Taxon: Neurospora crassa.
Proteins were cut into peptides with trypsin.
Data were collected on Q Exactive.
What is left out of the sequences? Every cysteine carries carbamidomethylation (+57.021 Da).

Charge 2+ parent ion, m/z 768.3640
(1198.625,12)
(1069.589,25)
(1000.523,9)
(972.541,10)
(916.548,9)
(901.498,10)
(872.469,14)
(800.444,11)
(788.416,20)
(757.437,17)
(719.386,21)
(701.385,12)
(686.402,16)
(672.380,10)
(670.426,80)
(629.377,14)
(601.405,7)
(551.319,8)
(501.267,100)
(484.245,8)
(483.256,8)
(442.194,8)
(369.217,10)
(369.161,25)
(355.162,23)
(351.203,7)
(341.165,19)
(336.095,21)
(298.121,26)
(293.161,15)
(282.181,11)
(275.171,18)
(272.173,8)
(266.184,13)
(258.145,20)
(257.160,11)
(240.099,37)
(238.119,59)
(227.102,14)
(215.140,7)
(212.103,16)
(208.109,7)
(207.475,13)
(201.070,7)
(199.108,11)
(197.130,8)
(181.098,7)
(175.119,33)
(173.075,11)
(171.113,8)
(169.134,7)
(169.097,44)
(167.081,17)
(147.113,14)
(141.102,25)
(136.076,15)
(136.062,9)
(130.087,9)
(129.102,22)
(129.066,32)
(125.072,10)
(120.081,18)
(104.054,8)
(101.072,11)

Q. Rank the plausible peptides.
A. APS(+79.97)MPALSSLPEQK 99%

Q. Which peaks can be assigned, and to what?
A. imm Q (101.072) | imm M (104.054) | y1-H2O (129.102) | y1-NH3 (130.087) | a2 (141.102) | y1 (147.113) | b2 (169.097) | internal-PE-CO (199.108) | internal-PE (227.102) | b3-H3PO4 (238.119) | y2-H2O (257.160) | y2-NH3 (258.145) | y2 (275.171) | internal-PAL (282.181) | b3 (336.095) | internal-PEQ (355.162) | b4-H3PO4 (369.161) | y4-H2O (483.256) | y4-NH3 (484.245) | y4 (501.267) | y6 (701.385) | y7 (788.416) | y8 (901.498) | y9 (972.541) | y10 (1069.589)

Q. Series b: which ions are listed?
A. b2 and b3.